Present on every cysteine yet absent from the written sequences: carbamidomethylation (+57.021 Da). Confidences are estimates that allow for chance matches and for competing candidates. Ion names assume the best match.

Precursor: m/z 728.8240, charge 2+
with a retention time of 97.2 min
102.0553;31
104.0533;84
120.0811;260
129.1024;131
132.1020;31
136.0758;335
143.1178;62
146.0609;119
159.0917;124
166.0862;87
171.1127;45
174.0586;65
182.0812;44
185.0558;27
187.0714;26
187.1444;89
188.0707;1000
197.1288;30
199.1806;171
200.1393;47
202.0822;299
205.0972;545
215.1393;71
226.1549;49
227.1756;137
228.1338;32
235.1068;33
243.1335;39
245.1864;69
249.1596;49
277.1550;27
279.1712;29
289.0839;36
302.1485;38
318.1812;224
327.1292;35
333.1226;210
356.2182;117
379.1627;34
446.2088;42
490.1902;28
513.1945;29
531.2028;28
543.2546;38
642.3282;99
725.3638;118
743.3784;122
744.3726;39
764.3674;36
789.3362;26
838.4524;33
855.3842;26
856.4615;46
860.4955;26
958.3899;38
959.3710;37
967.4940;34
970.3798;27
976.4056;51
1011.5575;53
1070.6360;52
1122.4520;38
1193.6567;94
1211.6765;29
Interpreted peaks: y1 = 205.0972; y2 = 318.1812; b2 = 202.0822; b3 = 333.1226; b4 = 446.2088; b9 = 976.4056; b2-NH3 = 185.0558; b9-H2O = 958.3899; b9-NH3 = 959.3710; int(NTY) = 379.1627; E immonium = 102.0553; M immonium = 104.0533; Y immonium = 136.0758; W immonium = 159.0917
Best match: SNMLGEENTYLW, 99%
Molecular formula: C64H93N15O22S; Precursor mass error: -0.4 ppm; Explained intensity: 34%; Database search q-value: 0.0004; From protein: Solute carrier family 25 member 3 (SLC25A3, Q00325); Location: 149-160; Species: Homo sapiens; Precursor neutral mass: 1455.633 Da; Order not fixed by the main ion series: S1-N2, G5-T9

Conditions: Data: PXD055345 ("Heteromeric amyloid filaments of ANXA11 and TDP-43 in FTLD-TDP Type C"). The sample was obtained from Homo sapiens. Sample conditions: material: prefrontal cortex, sarkosyl-insoluble filament extract; clinical group: FTLD-TDP type C; extract: sarkosyl-insoluble, chymotrypsin digest; fraction: 3. Protease: chymotrypsin. The measurements used Q Exactive Plus as the mass spectrometer and HCD for fragmentation.